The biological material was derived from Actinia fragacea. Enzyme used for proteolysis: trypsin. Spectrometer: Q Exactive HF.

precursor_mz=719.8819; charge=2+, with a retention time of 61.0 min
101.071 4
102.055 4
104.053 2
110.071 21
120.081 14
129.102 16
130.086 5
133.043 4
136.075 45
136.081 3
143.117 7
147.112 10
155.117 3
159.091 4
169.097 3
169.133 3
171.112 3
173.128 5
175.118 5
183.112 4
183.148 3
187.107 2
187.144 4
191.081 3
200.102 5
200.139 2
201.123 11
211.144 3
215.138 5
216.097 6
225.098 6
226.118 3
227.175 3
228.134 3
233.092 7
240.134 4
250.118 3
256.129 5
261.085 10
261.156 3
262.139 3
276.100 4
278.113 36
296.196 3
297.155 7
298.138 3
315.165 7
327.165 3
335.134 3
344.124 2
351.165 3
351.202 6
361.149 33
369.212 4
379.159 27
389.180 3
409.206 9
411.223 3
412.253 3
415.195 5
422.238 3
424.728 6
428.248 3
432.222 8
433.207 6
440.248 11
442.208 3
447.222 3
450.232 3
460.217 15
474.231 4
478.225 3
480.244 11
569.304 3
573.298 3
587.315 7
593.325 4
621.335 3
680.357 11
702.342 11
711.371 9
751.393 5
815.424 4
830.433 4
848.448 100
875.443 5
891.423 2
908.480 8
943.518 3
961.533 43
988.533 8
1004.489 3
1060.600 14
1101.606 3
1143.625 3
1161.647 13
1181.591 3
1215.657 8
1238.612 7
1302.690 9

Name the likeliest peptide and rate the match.
YNTVLPASLAFDK, probability 99%

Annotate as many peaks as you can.
y8 = 848.448 | Imm-Y = 136.075 | y9 = 961.533 | b2 = 278.113 | b3-H2O = 361.149 | b3 = 379.159 | y1-H2O = 129.102 | b4-H2O = 460.217 | Imm-F = 120.081 | y10 = 1060.600 | y11 = 1161.647 | y6 = 680.357 | internal PASLA = 440.248 | internal TV = 201.123 | y4 = 480.244 | b2-NH3 = 261.085 | y1 = 147.112 | precursor-NH3^2 = 711.371 | y3 = 409.206 | internal NTV-H2O = 297.155 | internal PASLAF = 587.315 | internal NTV = 315.165 | y8^2 = 424.728 | internal NT = 216.097 | y7 = 751.393 | internal PAS = 256.129 | y1-NH3 = 130.086 | internal TV-CO = 173.128 | y8-H2O = 830.433 | y5 = 593.325 | internal LPAS = 369.212 | internal TV-H2O = 183.112 | b4 = 478.225 | y2 = 262.139 | b5-H2O = 573.298 | a2 = 250.118 | internal PA = 169.097 | internal NTVL = 428.248 | internal LAFD = 447.222 | internal LP-CO = 183.148 | y9-H2O = 943.518 | a4 = 450.232 | a3 = 351.165 | internal LP = 211.144

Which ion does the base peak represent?
Ion y8 is the peak at m/z 848.448: the last 8 residues (PASLAFDK), charge 1+.

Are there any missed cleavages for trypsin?
None were missed.

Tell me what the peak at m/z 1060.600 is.
Peak at m/z 1060.600, assigned y10: the last 10 residues (VLPASLAFDK), charge 1+.

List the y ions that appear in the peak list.
y1, y2, y3, y4, y5, y6, y7, y8, y9, y10 and y11.